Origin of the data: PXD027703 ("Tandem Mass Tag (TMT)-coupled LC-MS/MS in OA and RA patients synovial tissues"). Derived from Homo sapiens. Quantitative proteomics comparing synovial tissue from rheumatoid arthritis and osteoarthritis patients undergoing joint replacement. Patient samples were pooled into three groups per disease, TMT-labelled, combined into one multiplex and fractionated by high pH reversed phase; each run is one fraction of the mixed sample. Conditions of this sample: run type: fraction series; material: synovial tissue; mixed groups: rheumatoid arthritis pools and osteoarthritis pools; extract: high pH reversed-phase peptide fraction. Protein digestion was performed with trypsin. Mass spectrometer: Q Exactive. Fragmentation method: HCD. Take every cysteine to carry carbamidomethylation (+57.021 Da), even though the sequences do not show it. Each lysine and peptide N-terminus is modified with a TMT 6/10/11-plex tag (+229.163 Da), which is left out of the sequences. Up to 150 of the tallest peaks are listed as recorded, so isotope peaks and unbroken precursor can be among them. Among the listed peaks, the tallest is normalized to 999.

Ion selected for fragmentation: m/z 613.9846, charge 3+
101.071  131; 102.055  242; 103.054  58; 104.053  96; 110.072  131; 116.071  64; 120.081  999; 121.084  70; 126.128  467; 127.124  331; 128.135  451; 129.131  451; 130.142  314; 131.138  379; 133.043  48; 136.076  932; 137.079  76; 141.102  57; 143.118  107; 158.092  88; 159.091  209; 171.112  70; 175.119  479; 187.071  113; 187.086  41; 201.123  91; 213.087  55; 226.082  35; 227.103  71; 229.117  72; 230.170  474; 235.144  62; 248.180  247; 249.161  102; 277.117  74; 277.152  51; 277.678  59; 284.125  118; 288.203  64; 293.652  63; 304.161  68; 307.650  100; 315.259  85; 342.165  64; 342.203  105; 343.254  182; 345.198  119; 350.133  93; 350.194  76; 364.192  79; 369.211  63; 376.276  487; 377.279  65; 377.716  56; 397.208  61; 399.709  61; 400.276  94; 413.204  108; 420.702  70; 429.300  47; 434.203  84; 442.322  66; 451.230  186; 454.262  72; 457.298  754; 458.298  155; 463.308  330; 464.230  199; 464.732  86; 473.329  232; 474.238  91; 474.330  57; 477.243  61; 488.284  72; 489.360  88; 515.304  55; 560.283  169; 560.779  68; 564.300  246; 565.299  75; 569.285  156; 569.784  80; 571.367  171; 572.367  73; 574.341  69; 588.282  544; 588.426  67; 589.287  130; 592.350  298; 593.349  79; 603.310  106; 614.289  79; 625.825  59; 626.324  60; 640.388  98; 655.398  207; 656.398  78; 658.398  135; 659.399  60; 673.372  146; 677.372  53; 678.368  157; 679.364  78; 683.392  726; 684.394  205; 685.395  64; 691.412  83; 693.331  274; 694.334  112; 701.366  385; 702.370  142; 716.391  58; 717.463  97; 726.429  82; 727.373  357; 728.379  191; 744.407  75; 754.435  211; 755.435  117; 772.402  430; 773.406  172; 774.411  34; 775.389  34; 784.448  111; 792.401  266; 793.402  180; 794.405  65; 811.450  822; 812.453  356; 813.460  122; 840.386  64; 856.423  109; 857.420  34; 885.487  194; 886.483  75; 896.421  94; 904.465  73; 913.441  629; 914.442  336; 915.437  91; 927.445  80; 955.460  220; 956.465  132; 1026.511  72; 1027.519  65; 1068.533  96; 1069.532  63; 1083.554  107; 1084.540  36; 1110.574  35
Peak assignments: 101.071 is imm(Q) | 102.055 is imm(E) | 120.081 is imm(F) | 121.084 is imm(F) 13C | 126.128 is reporter | 127.124 is reporter | 128.135 is reporter | 129.131 is reporter | 130.142 is reporter | 131.138 is reporter | 136.076 is imm(Y) | 137.079 is imm(Y) 13C | 158.092 is y1-17 | 175.119 is y1 | 230.170 is whole tag | 345.198 is b1 | 474.238 is b2 | 560.283 is a3 | 588.282 is b3 | 589.287 is b3 13C | 673.372 is a4 | 693.331 is y5 | 694.334 is y5 13C | 701.366 is b4 | 702.370 is b4 13C | 744.407 is a5 | 772.402 is b5 | 773.406 is b5 13C | 774.411 is b5 13C2 | 792.401 is y6 | 793.402 is y6 13C | 794.405 is y6 13C2 | 885.487 is b6 | 886.483 is b6 13C | 955.460 is y7 | 956.465 is y7 13C
Candidates, best first:
1. DENLALYVENQFR: 0.99
Modifications: only the fixed ones
Calculated mass: 1838.9366 Da
Backbone bonds with an ion: 9 of 12
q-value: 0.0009
Protein match: Transferrin receptor protein 1 (TFRC, P02786)
Location: 162-174
Protein's organism: Homo sapiens
Precursor neutral mass: 1838.932 Da
Likely co-fragmented peptide: LGGPEAGLGEYLFER (3+, m/z 612.99): 304.161 is y2 | 400.276 is b2 | 451.230 is y3 | 457.298 is b3 | 683.392 is b5 | 727.373 is y5 | 811.450 is b7 | 856.423 is y6 | 913.441 is y7